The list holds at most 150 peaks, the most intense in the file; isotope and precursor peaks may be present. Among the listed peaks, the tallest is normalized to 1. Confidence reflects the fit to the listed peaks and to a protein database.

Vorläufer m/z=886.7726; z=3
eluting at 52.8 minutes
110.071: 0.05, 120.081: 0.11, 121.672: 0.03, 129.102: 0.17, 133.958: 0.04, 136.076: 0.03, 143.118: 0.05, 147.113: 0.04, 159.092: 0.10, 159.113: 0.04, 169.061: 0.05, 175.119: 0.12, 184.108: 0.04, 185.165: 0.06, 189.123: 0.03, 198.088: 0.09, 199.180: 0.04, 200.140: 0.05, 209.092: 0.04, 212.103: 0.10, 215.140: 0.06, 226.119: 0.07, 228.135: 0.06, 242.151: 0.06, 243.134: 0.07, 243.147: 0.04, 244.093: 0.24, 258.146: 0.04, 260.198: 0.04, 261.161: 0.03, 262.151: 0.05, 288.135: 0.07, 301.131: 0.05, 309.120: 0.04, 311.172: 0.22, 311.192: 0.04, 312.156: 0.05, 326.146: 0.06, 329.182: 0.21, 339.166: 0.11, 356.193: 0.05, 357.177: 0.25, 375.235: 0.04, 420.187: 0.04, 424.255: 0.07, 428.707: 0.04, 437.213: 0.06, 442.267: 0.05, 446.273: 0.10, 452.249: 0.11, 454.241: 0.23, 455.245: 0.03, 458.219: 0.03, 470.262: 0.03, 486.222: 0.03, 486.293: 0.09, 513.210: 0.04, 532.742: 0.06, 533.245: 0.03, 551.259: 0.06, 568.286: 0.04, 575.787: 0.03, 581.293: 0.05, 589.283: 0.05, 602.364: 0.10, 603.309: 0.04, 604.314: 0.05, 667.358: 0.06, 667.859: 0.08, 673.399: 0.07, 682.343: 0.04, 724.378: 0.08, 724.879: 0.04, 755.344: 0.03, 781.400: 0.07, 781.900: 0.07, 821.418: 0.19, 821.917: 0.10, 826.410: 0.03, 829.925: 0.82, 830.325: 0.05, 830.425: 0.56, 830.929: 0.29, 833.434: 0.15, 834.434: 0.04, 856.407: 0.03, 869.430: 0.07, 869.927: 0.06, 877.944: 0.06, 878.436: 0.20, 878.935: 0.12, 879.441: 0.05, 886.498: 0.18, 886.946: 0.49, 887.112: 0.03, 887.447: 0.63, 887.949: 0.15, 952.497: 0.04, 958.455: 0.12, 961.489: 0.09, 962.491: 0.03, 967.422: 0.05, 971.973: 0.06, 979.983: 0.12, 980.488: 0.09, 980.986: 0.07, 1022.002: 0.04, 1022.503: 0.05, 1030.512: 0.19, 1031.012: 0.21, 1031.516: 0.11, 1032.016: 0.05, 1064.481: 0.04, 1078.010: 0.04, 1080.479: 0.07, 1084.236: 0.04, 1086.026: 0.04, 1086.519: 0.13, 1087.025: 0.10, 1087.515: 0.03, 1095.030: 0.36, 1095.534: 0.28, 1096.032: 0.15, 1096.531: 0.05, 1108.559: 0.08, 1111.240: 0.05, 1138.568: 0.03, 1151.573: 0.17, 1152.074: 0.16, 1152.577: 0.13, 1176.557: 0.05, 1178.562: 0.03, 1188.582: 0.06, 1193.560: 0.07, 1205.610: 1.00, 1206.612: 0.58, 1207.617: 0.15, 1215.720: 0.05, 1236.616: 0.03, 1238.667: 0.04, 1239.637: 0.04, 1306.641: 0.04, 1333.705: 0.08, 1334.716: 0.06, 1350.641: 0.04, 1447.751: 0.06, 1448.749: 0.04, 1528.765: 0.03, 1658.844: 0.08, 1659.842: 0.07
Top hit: EGGLIETWNPNNKPFQC(+57.02)AGVALSR
Assignment confidence: 0.99
Other possibilities: none
Mass error: -2.3 ppm
Matched intensity: 68%
Bonds covered: 19 of 23
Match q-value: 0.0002
Species: Glycine max
Neutral mass: 2657.296 Da
Stretches of unproven order: E1-G3, W8-N9, G19-V20
Identified fragments:
120.081	imm. F
159.092	imm. W
169.061	b2-H2O
175.119	y1
184.108	int. NP-CO
212.103	int. NP
215.140	int. IE-CO
228.135	int. GGL
243.134	int. IE
243.147	int. NK
244.093	b3
262.151	y2
288.135	int. TW
301.131	int. WN
326.146	int. NPN
329.182	a4
339.166	b4-H2O
357.177	b4
375.235	y3
442.267	a5
446.273	y4
452.249	b5-H2O
454.241	int. PNNK
455.245	int. PNNK isotope
470.262	b5
581.293	b6-H2O
602.364	y6
603.309	y11++
667.358	y12++
667.859	y12++ isotope
673.399	y7
682.343	b7-H2O
724.378	y13++
724.879	y13++ isotope
781.400	y14++
781.900	y14++ isotope
821.418	y15-NH3++
821.917	y15-NH3++ isotope
829.925	y15++
830.425	y15++ isotope
830.929	y15++ 2nd isotope
833.434	y8
834.434	y8 isotope
877.944	y16-H2O++
878.436	y16-NH3++
878.935	y16-NH3++ isotope
879.441	y16-NH3++ 2nd isotope
961.489	y9
962.491	y9 isotope
979.983	y17++
980.488	y17++ isotope
980.986	y17++ 2nd isotope
1030.512	y18++
1031.012	y18++ isotope
1031.516	y18++ 2nd isotope
1032.016	y18++ 3rd isotope
1086.026	y19-H2O++
1086.519	y19-NH3++
1087.025	y19-NH3++ isotope
1095.030	y19++
1095.534	y19++ isotope
1096.032	y19++ 2nd isotope
1096.531	y19++ 3rd isotope
1108.559	y10
1151.573	y20++
1152.074	y20++ isotope
1152.577	y20++ 2nd isotope
1188.582	y11-NH3
1193.560	b11-H2O
1205.610	y11
1206.612	y11 isotope
1207.617	y11 2nd isotope
1333.705	y12
1334.716	y12 isotope
1447.751	y13
1448.749	y13 isotope
1658.844	y15
1659.842	y15 isotope

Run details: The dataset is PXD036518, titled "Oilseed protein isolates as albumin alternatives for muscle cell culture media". The study tests bulk oilseed protein isolates from rapeseed, cottonseed and soybean as cheap replacements for recombinant albumin in serum-free media for bovine muscle stem cells. The isolates were characterized by shotgun proteomics to relate their protein composition to their function in culture. Sample details: organism: Glycine max; material: soybean protein isolate; extract: alkaline extraction, acid precipitation, soluble at pH 7.2, ultrafiltration 3 kDa. The proteins had been digested by trypsin. Peptides were fragmented with HCD and the spectra were recorded on Orbitrap Exploris 480.